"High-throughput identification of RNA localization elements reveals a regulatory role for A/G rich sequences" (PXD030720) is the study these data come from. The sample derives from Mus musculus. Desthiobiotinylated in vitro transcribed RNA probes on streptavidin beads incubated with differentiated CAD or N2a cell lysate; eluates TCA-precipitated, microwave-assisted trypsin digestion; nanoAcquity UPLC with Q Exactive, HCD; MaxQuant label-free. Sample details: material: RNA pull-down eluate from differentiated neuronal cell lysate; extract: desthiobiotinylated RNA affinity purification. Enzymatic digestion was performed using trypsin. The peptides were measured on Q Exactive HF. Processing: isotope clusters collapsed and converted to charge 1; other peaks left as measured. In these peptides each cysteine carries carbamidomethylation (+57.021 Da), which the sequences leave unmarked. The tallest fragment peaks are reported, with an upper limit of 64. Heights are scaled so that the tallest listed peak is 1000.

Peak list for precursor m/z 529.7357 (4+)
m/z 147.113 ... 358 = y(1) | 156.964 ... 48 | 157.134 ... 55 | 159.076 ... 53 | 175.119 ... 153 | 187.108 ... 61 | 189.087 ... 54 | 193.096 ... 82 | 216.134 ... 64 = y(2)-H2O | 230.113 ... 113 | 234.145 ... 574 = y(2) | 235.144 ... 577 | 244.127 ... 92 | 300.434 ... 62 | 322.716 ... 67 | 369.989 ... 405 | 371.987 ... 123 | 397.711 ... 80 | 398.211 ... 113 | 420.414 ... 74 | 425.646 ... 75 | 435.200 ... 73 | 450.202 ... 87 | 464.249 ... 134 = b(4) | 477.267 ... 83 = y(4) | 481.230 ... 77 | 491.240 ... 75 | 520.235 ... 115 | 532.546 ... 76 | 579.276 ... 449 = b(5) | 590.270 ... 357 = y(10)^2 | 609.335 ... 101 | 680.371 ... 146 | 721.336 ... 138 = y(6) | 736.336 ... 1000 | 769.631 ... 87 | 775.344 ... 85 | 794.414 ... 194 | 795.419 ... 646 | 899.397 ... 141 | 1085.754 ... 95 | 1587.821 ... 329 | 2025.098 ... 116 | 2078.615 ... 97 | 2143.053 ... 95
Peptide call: KTSFDENDSEELEDKDSK (probable, 90%)
Formula: C86H134N22O40
Cleavages seen: 7 of 17
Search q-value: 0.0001
From protein: Eukaryotic translation initiation factor 5B (Eif5b, Q05D44)
Taxon: Mus musculus
Precursor neutral mass: 2114.914 Da